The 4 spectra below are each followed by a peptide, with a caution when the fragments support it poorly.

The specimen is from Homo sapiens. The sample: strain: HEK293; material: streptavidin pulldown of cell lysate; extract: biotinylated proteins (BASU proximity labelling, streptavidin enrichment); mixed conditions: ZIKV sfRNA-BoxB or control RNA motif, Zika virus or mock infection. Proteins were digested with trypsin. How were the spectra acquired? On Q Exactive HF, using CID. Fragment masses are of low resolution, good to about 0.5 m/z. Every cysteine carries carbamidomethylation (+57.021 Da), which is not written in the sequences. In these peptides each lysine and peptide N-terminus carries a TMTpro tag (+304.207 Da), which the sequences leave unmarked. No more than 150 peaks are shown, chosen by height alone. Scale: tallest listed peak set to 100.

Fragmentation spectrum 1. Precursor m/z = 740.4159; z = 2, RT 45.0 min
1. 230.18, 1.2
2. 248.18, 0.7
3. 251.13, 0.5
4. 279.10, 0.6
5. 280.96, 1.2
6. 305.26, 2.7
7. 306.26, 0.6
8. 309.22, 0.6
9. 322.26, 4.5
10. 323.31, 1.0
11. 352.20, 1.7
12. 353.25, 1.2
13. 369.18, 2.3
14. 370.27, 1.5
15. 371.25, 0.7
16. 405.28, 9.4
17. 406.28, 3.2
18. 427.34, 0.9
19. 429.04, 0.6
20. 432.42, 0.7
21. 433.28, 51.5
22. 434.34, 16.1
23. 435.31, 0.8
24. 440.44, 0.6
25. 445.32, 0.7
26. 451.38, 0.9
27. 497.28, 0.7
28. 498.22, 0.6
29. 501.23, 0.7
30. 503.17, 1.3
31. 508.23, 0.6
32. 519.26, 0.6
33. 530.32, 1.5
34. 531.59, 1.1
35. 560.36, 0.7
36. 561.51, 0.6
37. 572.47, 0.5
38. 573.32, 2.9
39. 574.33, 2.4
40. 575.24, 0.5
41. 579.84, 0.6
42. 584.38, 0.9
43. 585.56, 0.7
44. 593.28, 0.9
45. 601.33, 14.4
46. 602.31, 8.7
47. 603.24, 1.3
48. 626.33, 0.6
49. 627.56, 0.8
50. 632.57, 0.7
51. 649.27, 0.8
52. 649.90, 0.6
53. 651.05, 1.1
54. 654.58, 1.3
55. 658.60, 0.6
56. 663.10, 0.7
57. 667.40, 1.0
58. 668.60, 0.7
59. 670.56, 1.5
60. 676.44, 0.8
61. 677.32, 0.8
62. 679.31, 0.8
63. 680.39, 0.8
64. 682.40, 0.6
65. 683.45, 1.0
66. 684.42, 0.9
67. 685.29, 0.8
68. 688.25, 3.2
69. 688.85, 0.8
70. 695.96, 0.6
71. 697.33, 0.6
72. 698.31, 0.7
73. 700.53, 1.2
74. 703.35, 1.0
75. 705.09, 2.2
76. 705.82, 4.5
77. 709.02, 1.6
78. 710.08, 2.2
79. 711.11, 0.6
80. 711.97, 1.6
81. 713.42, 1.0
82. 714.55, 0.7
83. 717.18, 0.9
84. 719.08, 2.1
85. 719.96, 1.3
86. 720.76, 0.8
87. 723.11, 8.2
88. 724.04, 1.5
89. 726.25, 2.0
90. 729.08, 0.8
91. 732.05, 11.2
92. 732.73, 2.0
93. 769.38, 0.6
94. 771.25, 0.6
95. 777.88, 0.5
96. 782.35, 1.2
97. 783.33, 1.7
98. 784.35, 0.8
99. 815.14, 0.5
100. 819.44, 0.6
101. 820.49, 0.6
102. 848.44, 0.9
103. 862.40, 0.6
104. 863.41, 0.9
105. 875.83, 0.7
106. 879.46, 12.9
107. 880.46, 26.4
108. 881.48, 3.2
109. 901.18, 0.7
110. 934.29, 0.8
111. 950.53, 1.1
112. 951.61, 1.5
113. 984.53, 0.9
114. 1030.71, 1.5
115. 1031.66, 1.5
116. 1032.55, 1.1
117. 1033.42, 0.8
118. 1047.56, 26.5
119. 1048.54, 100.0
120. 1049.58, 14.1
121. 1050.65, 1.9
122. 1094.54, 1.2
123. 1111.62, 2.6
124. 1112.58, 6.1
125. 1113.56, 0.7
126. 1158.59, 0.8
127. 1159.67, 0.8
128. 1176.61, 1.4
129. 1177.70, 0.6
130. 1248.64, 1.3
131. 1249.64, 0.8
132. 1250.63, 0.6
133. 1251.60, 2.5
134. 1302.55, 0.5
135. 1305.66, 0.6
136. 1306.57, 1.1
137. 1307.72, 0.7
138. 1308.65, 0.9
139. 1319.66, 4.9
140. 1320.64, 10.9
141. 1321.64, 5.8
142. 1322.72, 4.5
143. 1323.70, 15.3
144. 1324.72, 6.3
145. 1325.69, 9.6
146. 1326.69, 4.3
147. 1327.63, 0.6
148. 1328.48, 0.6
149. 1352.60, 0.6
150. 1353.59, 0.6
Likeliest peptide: QPAPPTSQPPR, confident, 98%
Matched peaks:
369.18: y3
879.46: y8
1047.56: y10
433.28: b1
601.33: b3
1111.62: b8
405.28: a1
573.32: a3
434.34: b1 isotope

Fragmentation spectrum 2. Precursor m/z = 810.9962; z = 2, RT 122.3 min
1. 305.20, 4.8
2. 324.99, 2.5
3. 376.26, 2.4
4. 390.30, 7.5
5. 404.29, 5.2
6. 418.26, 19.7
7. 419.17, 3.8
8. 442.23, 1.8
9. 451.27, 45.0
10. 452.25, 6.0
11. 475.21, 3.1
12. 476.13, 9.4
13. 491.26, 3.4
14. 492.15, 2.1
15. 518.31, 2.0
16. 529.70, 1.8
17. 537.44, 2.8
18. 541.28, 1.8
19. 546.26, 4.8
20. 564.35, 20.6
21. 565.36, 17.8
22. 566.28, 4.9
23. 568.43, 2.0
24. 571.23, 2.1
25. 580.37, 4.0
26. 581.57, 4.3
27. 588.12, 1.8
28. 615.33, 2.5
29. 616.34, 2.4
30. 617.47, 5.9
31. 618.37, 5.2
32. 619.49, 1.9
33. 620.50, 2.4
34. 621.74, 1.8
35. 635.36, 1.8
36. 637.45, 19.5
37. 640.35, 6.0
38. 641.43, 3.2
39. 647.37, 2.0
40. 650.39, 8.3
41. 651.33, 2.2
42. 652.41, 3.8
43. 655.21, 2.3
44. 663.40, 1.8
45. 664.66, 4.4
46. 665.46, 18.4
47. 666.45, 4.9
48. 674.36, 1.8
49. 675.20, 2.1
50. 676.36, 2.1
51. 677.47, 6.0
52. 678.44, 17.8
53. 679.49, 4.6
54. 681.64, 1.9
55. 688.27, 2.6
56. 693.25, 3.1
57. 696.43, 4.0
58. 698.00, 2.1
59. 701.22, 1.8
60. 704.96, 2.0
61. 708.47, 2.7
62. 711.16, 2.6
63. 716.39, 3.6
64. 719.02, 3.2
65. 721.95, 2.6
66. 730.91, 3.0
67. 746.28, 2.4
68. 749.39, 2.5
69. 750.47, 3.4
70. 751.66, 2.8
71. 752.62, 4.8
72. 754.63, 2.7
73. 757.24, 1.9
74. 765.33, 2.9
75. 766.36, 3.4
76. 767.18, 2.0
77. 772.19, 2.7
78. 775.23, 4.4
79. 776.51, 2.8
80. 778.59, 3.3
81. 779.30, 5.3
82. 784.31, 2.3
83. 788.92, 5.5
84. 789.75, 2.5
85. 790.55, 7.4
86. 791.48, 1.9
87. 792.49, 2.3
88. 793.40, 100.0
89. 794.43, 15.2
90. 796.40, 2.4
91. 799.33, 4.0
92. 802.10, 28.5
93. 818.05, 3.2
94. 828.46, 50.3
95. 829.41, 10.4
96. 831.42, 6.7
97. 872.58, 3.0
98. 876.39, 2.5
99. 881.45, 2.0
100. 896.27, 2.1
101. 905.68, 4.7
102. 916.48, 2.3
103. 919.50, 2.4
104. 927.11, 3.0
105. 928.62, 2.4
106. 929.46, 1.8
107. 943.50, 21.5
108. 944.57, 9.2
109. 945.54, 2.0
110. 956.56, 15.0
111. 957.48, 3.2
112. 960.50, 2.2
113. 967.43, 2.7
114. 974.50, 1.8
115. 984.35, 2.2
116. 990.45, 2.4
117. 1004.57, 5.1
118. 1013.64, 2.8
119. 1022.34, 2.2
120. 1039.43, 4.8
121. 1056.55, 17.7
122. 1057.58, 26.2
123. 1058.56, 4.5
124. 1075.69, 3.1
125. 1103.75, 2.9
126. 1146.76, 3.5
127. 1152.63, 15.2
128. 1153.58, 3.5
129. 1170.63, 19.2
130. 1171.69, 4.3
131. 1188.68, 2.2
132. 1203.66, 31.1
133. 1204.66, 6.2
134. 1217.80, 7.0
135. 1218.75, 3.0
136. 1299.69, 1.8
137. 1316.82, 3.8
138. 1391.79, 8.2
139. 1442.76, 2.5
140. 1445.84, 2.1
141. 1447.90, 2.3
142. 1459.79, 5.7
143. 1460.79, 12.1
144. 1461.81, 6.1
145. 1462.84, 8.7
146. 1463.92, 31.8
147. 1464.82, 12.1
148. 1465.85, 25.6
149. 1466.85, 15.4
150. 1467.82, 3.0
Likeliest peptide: LFLDYTIK, confident, 99%
Matched peaks:
451.27: y1
564.35: y2
665.46: y3
828.46: y4
943.50: y5
1056.55: y6
1203.66: y7
418.26: b1
565.36: b2
678.44: b3
793.40: b4
956.56: b5
1057.58: b6
1170.63: b7
1152.63: b7-H2O
390.30: a1
650.39: a3
802.10: precursor-H2O++
419.17: b1 isotope
452.25: y1 isotope
566.28: b2 isotope
666.45: y3 isotope
679.49: b3 isotope
794.43: b4 isotope
829.41: y4 isotope
944.57: y5 isotope
957.48: b5 isotope
1058.56: b6 isotope
1153.58: b7-H2O isotope
1171.69: b7 isotope
1204.66: y7 isotope

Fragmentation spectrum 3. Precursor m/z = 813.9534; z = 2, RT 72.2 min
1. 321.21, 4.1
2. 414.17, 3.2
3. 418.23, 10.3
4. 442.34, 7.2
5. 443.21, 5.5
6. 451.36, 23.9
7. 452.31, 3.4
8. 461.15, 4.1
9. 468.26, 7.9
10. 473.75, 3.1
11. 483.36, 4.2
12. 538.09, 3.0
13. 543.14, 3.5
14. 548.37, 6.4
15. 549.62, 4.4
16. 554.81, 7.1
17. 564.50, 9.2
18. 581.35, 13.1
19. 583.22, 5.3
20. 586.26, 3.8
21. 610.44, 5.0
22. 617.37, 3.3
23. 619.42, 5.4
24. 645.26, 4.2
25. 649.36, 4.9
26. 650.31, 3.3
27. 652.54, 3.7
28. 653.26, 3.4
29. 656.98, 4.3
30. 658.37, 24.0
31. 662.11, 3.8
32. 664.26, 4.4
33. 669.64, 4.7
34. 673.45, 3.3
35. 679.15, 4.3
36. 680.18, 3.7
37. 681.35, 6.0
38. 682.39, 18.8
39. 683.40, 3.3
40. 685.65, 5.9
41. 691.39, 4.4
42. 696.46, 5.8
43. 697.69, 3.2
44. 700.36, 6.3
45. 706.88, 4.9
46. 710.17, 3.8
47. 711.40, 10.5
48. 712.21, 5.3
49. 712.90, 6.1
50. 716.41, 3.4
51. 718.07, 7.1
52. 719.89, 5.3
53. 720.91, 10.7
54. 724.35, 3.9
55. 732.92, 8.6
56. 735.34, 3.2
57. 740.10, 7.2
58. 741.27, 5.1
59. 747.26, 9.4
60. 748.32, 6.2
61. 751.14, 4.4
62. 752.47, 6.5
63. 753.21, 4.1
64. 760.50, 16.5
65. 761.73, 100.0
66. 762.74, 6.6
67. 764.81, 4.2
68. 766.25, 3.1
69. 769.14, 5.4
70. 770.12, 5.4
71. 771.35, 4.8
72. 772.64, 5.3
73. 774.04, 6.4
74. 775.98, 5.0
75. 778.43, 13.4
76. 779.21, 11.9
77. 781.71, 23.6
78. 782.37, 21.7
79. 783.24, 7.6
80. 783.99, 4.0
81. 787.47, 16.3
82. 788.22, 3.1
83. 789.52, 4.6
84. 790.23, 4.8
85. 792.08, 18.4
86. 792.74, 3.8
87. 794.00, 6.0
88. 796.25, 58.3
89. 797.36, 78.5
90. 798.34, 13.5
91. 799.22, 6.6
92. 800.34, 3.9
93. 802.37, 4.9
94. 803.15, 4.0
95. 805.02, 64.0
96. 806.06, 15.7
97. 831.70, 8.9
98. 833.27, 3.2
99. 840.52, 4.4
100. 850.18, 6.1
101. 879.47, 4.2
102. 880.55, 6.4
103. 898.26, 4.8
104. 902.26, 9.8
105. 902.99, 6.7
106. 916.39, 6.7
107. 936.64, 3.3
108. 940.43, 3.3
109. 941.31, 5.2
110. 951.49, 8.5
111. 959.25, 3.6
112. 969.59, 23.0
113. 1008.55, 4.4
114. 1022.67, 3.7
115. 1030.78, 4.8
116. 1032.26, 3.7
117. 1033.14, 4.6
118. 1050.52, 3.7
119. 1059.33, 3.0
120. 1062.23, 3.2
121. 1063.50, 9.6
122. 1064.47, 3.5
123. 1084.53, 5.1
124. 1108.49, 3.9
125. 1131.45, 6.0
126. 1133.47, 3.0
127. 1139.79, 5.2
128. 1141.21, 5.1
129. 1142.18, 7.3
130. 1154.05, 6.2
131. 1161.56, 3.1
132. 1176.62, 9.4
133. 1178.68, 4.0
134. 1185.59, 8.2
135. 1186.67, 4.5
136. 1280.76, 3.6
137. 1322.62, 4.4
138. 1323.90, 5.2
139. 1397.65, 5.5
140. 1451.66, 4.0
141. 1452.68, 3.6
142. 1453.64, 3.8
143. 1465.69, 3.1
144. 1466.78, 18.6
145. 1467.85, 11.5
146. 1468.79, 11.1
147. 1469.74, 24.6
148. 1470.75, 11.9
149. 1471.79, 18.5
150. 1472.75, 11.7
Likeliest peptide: HTDEEFLK, confident, 99%
Matched peaks:
451.36: y1
564.50: y2
711.40: y3
840.52: y4
969.59: y5
1084.53: y6
1185.59: y7
442.34: b1
658.37: b3
787.47: b4
916.39: b5
1063.50: b6
1176.62: b7
951.49: y5-H2O
805.02: precursor-H2O++
452.31: y1 isotope
712.21: y3 isotope
1064.47: b6 isotope
1186.67: y7 isotope

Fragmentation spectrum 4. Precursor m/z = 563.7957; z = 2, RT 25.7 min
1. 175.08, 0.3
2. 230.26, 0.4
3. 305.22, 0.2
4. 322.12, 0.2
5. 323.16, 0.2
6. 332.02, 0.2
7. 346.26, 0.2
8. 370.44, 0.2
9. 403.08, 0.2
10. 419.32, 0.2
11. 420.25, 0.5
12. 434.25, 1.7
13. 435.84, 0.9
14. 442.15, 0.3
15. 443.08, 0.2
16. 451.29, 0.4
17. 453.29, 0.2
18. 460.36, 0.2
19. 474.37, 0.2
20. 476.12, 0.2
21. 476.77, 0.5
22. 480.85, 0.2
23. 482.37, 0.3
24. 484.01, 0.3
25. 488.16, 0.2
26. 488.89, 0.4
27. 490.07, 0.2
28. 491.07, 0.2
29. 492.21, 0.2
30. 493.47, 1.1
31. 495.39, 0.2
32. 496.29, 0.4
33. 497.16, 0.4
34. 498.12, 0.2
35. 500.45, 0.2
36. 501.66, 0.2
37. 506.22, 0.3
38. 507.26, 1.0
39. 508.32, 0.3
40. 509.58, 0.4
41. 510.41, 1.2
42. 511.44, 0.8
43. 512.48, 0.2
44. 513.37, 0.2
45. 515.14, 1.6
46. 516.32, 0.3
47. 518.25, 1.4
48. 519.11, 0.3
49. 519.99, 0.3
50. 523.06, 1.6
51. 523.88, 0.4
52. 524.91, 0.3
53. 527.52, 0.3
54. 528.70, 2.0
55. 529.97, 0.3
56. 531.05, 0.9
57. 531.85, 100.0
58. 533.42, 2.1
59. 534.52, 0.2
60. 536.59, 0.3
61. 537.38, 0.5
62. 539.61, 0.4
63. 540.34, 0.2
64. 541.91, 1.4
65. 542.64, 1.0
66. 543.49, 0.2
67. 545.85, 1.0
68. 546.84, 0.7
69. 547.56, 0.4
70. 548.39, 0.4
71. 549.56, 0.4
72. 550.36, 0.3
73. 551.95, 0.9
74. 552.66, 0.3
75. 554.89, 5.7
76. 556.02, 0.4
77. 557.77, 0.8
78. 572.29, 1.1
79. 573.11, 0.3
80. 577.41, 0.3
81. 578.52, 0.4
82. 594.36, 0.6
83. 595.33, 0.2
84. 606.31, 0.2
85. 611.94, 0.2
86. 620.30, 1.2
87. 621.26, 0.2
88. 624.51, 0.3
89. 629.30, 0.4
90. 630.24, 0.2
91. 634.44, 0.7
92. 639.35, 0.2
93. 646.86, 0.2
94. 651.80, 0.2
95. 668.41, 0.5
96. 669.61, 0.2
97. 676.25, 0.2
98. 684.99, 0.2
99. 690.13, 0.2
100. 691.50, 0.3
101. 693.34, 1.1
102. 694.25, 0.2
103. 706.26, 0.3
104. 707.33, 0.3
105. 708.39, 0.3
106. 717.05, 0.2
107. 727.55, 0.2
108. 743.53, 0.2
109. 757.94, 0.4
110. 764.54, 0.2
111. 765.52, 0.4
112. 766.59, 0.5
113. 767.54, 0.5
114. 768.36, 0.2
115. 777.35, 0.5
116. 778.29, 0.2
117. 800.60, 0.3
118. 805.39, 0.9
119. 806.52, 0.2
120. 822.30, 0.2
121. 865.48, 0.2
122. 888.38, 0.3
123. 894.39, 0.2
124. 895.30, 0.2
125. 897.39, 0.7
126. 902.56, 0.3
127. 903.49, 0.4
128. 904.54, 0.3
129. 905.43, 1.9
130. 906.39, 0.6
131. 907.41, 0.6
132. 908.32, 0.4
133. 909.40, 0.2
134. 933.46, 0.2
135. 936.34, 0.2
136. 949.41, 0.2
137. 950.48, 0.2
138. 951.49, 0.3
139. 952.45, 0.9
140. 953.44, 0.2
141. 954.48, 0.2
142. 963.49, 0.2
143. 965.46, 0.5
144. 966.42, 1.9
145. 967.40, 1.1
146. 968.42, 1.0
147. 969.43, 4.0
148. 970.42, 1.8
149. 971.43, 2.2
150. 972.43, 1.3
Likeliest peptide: EVTGNM[Oxidation]R, possible, 55% / EVTASCR, unlikely, 35%
Another sequence also explains some of the peaks.
Matched peaks (first sequence):
533.42: b2
554.89: precursor-H2O++
534.52: b2 isotope